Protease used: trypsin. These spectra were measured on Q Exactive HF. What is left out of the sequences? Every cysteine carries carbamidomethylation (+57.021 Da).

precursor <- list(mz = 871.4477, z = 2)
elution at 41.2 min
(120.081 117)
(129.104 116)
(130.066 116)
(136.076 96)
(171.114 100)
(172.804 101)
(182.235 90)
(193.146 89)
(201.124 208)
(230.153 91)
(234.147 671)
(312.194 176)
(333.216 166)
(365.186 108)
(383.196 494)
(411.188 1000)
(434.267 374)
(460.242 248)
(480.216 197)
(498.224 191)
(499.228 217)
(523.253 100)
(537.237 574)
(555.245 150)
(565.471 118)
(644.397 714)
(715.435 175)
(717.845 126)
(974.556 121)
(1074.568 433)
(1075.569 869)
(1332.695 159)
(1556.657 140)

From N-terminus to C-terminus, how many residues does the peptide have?
Peptide length = 17 residues.

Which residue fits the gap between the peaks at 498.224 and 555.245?
The difference is 57.021, which corresponds to glycine (G), residue mass 57.021.

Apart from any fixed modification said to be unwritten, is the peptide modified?
Yes, modified as follows: cyclisation to pyroglutamate on the N-terminus.

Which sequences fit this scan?
[-17.0265]-QADLSGITEEAPLTVSK
Confidence: firm, 99%

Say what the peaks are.
411.188: b4
644.397: y6
234.147: y2
537.237: b6-H2O
383.196: a4
1074.568: y10
434.267: y4
201.124: internal-LS
480.216: b5-H2O
498.224: b5
312.194: internal-PLT
715.435: y7
333.216: y3
555.245: b6
129.104: y1-H2O
171.114: internal-GI

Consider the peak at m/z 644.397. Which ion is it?
The peak at m/z 644.397 belongs to y6, i.e. the last 6 residues (PLTVSK), charge 1+.

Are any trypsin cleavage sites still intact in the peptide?
No missed cleavages.